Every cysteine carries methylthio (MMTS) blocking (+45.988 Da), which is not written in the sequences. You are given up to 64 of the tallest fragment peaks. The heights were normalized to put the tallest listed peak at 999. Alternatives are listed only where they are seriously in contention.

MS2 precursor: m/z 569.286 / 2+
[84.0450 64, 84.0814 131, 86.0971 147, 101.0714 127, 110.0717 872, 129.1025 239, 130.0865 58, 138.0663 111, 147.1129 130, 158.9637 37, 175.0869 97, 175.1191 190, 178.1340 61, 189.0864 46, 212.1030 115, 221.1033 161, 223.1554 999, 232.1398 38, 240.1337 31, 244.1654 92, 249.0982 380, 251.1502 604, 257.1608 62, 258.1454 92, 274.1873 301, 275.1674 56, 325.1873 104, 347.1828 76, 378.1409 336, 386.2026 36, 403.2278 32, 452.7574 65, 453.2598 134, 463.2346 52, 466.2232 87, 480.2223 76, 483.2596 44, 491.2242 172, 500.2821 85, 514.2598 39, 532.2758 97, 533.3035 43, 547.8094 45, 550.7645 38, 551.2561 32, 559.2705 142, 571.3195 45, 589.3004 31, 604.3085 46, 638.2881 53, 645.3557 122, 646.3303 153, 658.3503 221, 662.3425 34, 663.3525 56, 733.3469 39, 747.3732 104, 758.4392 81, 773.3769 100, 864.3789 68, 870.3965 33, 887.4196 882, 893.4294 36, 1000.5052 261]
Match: HINDSAPEVR
Confidence: 99%
Theoretical neutral mass: 1136.5574 Da | Explained intensity: 56% | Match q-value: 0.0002 | Protein match: Cytoskeleton-associated protein 5 (CKAP5, Q14008) | Location: 447-456 | Taxon: Homo sapiens | Precursor neutral mass: 1136.557 Da | Residues whose order the peaks leave open: none
Marked peaks:
  223.1554 a2+
  887.4196 y8+
  110.0717 immonium H
  251.1502 b2+
  274.1873 y2+
  1000.5052 y9+
  658.3503 y6+
  175.1191 y1+
  86.0971 immonium L/I
  773.3769 y7+
  500.2821 y4+
  480.2223 b4+
  347.1828 b3-H2O+
  864.3789 b8+
  84.0450 immonium E-H2O
  257.1608 y2-NH3+
  638.2881 b6+
  571.3195 y5+
  483.2596 y4-NH3+
  386.2026 y3-NH3+
  870.3965 y8-NH3+
  403.2278 y3+

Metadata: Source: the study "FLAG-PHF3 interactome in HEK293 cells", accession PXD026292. Sample source (organism): Homo sapiens. Sample details: strain: HEK293T; material: cells (anti-FLAG immunoprecipitate); treatment: empty vector control; time: 48 h after transfection; extract: glycine eluate, trypsin digest. The digestion used trypsin. Measured on Q Exactive (HCD).